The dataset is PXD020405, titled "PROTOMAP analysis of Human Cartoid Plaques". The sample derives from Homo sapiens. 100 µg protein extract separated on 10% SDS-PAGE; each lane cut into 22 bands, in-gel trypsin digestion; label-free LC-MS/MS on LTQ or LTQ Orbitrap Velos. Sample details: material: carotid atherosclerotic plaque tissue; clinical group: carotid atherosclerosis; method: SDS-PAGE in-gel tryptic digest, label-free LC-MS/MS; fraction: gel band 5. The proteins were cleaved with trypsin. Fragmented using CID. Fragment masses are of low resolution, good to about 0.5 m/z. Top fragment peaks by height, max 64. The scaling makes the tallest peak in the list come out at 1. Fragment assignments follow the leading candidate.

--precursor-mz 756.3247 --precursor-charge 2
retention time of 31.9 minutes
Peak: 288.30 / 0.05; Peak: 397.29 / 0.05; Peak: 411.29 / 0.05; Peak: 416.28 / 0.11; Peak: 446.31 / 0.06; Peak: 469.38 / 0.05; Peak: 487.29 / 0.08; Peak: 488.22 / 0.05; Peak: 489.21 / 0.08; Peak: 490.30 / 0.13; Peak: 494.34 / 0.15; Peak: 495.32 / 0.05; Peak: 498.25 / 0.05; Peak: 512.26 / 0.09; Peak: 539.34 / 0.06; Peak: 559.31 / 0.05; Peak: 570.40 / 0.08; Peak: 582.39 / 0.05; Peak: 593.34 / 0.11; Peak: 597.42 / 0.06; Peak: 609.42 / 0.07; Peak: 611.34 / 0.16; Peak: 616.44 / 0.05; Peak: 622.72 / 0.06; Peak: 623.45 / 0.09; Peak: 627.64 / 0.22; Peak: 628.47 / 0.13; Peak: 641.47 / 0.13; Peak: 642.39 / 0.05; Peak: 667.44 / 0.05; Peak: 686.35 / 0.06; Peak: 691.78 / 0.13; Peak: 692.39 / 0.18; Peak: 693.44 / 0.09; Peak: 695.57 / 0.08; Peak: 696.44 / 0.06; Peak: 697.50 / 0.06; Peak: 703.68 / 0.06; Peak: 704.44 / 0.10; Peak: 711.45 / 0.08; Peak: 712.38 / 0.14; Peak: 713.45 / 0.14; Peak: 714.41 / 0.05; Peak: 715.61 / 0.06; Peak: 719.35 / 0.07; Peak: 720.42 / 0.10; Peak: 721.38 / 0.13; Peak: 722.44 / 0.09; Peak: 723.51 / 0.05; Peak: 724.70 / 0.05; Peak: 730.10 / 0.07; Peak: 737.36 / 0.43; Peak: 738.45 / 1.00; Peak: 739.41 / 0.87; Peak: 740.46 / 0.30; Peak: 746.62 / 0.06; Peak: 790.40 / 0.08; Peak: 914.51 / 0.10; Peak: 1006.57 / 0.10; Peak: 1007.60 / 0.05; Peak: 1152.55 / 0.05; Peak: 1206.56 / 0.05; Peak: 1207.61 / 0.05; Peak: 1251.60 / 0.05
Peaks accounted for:
288.30 y2
416.28 y4
487.29 y5
616.44 y6
790.40 y7
1006.57 y9
691.78 y12(2+)
593.34 b5
469.38 y5-18
489.21 b4-17
704.44 b6-18
1206.56 b11-18
1007.60 y9 isotope
Proposed sequence: EQTM(+15.99)SEC(+71.04)EAGALR
How sure: probable, 90%
Alternatives: none
PTMs: oxidation on M4 and propionamide on C7; Calculated mass: 1510.6392 Da; Backbone bonds with an ion: 8 of 12; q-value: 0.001; Protein: Complement component C7 (C7, P10643)